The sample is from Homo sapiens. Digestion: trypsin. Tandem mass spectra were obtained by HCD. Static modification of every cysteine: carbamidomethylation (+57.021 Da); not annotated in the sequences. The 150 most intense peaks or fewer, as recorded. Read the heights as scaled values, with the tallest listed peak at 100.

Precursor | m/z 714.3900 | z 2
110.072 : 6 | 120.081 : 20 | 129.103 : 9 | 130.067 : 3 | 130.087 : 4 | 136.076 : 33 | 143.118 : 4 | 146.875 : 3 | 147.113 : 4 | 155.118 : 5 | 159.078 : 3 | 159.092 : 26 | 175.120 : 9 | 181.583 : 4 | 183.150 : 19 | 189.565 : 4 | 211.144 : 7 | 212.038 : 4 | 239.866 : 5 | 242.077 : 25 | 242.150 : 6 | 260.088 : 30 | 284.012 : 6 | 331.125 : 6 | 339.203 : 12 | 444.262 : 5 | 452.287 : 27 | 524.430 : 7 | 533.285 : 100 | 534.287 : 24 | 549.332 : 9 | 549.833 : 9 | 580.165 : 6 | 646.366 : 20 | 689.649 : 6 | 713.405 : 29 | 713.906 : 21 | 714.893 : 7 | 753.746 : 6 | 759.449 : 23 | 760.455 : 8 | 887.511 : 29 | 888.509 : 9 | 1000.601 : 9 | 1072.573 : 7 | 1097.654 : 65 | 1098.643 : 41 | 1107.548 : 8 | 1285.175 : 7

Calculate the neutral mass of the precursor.
1426.765 Da. Working: subtract the proton mass 1.00728 from the m/z, then multiply by 2.

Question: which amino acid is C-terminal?
Residue: arginine (R).

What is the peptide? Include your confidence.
{"DSGAPIQLIPFNR": 0.99}

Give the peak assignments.
120.081	imm F
175.120	y1
183.150	int PI-CO
211.144	int PI
242.077	b3-H2O
242.150	int IQ
260.088	b3
331.125	b4
339.203	int PIQ
444.262	y7 2+
452.287	int PIQL
533.285	y4
534.287	y4 13C
549.332	y9 2+
549.833	y9 2+ 13C
646.366	y5
759.449	y6
760.455	y6 13C
887.511	y7
888.509	y7 13C
1000.601	y8
1097.654	y9

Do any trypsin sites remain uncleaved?
No, none.

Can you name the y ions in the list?
y1, y4, y5, y6, y7, y8 and y9.

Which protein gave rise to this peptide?
MORC family CW-type zinc finger protein 4 (MORC4, Q8TE76), residues 703 to 715.

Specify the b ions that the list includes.
b3 and b4.